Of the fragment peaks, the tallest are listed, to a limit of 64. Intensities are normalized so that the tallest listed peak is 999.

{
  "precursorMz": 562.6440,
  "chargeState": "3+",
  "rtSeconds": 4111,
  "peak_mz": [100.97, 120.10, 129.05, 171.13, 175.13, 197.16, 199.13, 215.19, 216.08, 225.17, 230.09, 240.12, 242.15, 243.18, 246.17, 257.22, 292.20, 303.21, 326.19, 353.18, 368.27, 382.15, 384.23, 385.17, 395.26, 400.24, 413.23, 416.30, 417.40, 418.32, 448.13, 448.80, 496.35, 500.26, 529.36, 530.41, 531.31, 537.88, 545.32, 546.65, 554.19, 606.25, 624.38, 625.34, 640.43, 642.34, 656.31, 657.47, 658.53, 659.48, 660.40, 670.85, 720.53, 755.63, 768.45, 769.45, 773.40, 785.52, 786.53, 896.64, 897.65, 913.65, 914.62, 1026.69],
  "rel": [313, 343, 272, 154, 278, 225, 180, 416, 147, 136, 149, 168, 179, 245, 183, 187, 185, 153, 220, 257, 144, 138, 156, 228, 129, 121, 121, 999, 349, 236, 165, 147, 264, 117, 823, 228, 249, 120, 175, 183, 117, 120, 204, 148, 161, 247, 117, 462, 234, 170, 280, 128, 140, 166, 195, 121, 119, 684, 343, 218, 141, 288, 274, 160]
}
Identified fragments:
- 175.13: y(1) +R
- 246.17: y(2) +A
- 416.30: y(4) +GL
- 529.36: y(5) +L
- 657.47: y(6) +Q
- 785.52: y(7) +Q
- 913.65: y(8) +Q
- 1026.69: y(9) +I
- 243.18: b(2) +EL
- 660.40: b(6)
- 773.40: b(7) +I
- 640.43: y(6)-NH3
- 768.45: y(7)-NH3
- 225.17: b(2)-H2O
- 326.19: b(3)-H2O
- 413.23: b(4)-H2O
- 642.34: b(6)-H2O
- 215.19: a(2)
- 417.40: y(4) iso1
- 530.41: y(5) iso1
- 658.53: y(6) iso1
- 769.45: y(7)-NH3 iso1
- 786.53: y(7) iso1
Top candidate: ELTSTQIQQQLGLAR
Confidence: 99%
Alternatives: none found
Mods: none
Formula: C71H124N22O25
Theoretical neutral mass: 1684.9108 Da
Mass error: -0.4 ppm
Share of listed intensity explained: 50%
From protein: Protein transport protein SEC23 (TGME49_291680, A0A125YTJ1)
Taxon: Toxoplasma gondii
Residues the ladder does not order: E1-L2, T3-Q6, G12-L13

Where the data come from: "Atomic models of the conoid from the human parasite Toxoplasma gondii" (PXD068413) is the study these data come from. The sample derives from Toxoplasma gondii. Digestion protease: trypsin. Instrument for these spectra: Orbitrap Eclipse. Fragment m/z values are accurate only to about 0.5.